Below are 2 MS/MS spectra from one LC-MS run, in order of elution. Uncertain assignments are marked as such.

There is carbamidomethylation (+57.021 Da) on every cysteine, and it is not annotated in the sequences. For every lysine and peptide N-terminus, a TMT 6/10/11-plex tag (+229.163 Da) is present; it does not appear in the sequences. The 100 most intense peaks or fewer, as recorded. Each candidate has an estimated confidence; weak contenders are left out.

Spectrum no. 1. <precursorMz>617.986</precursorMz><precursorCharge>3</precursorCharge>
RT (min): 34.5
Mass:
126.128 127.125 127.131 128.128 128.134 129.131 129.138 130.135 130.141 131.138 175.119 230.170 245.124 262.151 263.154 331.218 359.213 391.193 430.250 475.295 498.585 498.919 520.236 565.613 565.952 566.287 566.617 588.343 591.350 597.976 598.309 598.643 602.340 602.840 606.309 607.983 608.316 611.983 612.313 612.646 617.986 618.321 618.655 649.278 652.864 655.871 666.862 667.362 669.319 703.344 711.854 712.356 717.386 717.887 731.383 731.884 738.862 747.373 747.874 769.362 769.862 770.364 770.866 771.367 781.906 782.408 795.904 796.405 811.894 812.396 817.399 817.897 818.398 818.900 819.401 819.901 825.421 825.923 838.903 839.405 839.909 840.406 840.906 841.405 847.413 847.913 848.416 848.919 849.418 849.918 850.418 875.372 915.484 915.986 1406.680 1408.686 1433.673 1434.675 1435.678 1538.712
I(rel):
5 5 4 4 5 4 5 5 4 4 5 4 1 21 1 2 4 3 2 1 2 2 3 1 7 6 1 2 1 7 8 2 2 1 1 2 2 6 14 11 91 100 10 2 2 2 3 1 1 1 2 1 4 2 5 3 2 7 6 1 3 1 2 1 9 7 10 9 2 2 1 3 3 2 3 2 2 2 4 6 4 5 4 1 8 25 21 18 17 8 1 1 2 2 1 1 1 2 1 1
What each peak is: 618.321 = parent³⁺ 13C, 617.986 = parent³⁺, 262.151 = y2, 612.313 = parent-NH3³⁺, 612.646 = parent-NH3³⁺ 13C, 795.904 = b10²⁺, 618.655 = parent³⁺ 13C2, 796.405 = b10²⁺ 13C, 747.373 = y11²⁺, 611.983 = parent-H2O³⁺, 747.874 = y11²⁺ 13C, 130.135 = tag reporter, 175.119 = y1, 731.383 = b9²⁺, 128.134 = tag reporter, 129.138 = tag reporter, 126.128 = tag reporter, 127.125 = tag reporter, 230.170 = cleaved tag, 130.141 = tag reporter, 359.213 = b1, 129.131 = tag reporter, 127.131 = tag reporter, 131.138 = tag reporter, 128.128 = tag reporter, 731.884 = b9²⁺ 13C, 666.862 = b8²⁺, 391.193 = y3, 520.236 = y4, 602.340 = b7²⁺, 711.854 = y10²⁺, 498.585 = y11³⁺, 430.250 = b2, 498.919 = y11³⁺ 13C, 331.218 = a1, 649.278 = y5, 738.862 = y11-NH3²⁺, 263.154 = y2 13C, 667.362 = b8²⁺ 13C, 602.840 = b7²⁺ 13C, 712.356 = y10²⁺ 13C, 703.344 = y10-NH3²⁺, 245.124 = y2-NH3
Likeliest peptide: EAPKAPEEEESR + a sodium ion in place of a proton (+21.982 Da) (site open)
Reliability: 90%

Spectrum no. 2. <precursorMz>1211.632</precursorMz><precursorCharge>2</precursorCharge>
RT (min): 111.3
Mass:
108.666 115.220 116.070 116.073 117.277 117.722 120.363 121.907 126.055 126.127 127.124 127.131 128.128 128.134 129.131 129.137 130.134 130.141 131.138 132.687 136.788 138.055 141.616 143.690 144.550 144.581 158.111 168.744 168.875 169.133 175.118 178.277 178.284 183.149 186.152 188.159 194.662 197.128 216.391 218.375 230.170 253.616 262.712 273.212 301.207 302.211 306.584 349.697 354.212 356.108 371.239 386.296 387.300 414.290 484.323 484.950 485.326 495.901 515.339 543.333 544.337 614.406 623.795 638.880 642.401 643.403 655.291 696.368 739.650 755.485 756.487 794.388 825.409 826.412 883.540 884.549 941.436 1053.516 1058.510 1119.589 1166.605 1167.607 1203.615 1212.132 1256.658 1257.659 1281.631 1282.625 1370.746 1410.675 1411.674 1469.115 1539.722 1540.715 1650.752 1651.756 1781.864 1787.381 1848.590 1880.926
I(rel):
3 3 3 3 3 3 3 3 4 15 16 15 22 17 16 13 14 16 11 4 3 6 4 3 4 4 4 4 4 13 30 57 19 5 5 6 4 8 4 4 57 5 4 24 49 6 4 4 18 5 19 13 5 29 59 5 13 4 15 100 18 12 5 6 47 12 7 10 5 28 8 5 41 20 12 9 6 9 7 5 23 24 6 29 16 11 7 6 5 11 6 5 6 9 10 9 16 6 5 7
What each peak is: 543.333 = b3, 484.323 = y4, 230.170 = cleaved tag, 301.207 = b1, 642.401 = b4, 825.409 = y7, 175.118 = y1, 414.290 = b2, 755.485 = b5, 273.212 = a1, 1167.607 = y10 13C, 1166.605 = y10, 128.128 = tag reporter, 826.412 = y7 13C, 371.239 = y3, 544.337 = b3 13C, 354.212 = y3-NH3, 128.134 = tag reporter, 127.124 = tag reporter, 129.131 = tag reporter, 1256.658 = b9, 130.141 = tag reporter, 515.339 = a3, 127.131 = tag reporter, 126.127 = tag reporter, 130.134 = tag reporter, 169.133 = internal-PV-CO, 485.326 = y4 13C, 129.137 = tag reporter, 386.296 = a2, 643.403 = b4 13C, 883.540 = b6, 614.406 = a4, 131.138 = tag reporter, 1410.675 = y12, 1257.659 = b9 13C, 1650.752 = y14-NH3, 696.368 = y6, 884.549 = b6 13C, 1540.715 = y13 13C, 1053.516 = y9, 1651.756 = y14-NH3 13C, 197.128 = internal-PV, 756.487 = b5 13C, 1281.631 = y11, 1539.722 = y13, 1411.674 = y12 13C, 302.211 = b1 13C, 1282.625 = y11 13C, 387.300 = a2 13C
Likeliest peptide: ALEVLQEEDLIDED[Dehydrated]DIPVR
Reliability: 45%
Runners-up: ALEVLQEEDLIDEDD[Dehydrated]IPVR 45%
Positional isomers that this scan does not fully resolve.

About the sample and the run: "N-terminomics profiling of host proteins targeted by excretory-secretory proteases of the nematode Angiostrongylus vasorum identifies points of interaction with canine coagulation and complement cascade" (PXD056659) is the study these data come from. The study covers Canis lupus familiaris and Angiostrongylus vasorum. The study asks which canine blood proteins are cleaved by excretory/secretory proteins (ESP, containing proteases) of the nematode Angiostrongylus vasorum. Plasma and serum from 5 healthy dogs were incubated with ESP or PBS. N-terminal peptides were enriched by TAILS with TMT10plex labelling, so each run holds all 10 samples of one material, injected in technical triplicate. Conditions of this sample: material: serum; health: healthy; tmt channels: Angiostrongylus vasorum ESP-treated and PBS control, 5 dogs each; extract: post-polymer N-terminal peptides (TAILS). Digestion enzyme: trypsin. MS instrument: Orbitrap Fusion Lumos | fragmentation: HCD.